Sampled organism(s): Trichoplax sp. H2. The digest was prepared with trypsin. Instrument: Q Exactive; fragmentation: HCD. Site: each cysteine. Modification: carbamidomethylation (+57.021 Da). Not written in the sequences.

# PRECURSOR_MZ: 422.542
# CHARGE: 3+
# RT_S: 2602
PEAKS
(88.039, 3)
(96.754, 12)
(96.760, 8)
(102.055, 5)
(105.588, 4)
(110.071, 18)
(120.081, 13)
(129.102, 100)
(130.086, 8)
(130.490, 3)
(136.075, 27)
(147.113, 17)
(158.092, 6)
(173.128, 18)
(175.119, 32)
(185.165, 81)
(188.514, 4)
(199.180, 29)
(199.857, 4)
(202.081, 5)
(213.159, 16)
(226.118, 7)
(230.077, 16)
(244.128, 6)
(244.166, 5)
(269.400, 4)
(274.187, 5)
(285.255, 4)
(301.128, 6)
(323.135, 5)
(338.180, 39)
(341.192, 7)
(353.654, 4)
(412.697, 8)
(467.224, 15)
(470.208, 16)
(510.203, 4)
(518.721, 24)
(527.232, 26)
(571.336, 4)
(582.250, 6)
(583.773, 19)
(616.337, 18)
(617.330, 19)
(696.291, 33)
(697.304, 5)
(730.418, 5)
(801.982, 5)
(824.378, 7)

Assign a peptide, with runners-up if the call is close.
VLNDKNDEYR
Confidence: 0.99
Other possibilities: none in contention

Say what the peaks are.
| m/z | ion |
|---|---|
| 88.04 | immonium D |
| 102.06 | immonium E |
| 136.08 | immonium Y |
| 158.09 | y1-NH3 |
| 175.12 | y1 |
| 185.17 | a2 |
| 202.08 | internal ND-CO |
| 213.16 | b2 |
| 230.08 | internal ND |
| 244.13 | internal DK |
| 338.18 | y2 |
| 412.70 | y6^2 |
| 467.22 | y3 |
| 470.21 | y7^2 |
| 518.72 | y8-NH3^2 |
| 527.23 | y8^2 |
| 582.25 | y4 |
| 583.77 | y9^2 |
| 696.29 | y5 |
| 824.38 | y6 |

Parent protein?
TOG domain-containing protein (TRIADDRAFT_51271, B3RI53, Trichoplax adhaerens), residues 64 to 73.